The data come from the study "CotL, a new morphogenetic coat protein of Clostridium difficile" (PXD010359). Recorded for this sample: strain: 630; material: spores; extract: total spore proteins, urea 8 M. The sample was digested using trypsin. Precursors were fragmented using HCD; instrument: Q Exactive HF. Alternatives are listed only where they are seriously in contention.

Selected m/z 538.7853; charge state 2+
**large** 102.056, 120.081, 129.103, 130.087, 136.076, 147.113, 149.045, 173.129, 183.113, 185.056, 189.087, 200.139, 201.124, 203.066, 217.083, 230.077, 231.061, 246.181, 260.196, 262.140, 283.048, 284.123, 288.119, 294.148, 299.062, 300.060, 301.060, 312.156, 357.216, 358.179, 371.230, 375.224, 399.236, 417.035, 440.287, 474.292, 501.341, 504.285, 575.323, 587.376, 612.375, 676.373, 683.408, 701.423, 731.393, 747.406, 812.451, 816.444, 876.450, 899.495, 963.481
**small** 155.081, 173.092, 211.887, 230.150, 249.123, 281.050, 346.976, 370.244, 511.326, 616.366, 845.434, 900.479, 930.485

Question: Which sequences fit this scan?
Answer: LSEATAPLM[Oxidation]K
Posterior probability: 0.99

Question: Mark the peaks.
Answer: 147.113: y1, 294.148: y2, 504.285: y4, 575.323: y5, 676.373: y6, 747.406: y7, 876.450: y8, 963.481: y9, 201.124: b2, 129.103: y1-H2O, 130.087: y1-NH3, 230.150: y2-CH4SO, 440.287: y4-CH4SO, 511.326: y5-CH4SO, 612.375: y6-CH4SO, 683.408: y7-CH4SO, 812.451: y8-CH4SO, 183.113: b2-H2O, 312.156: b3-H2O, 173.129: a2, 288.119: internal-SEA, 358.179: internal-PLM[Oxidation], 102.056: imm(E)

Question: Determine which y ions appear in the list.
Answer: y1, y2, y4, y5, y6, y7, y8 and y9.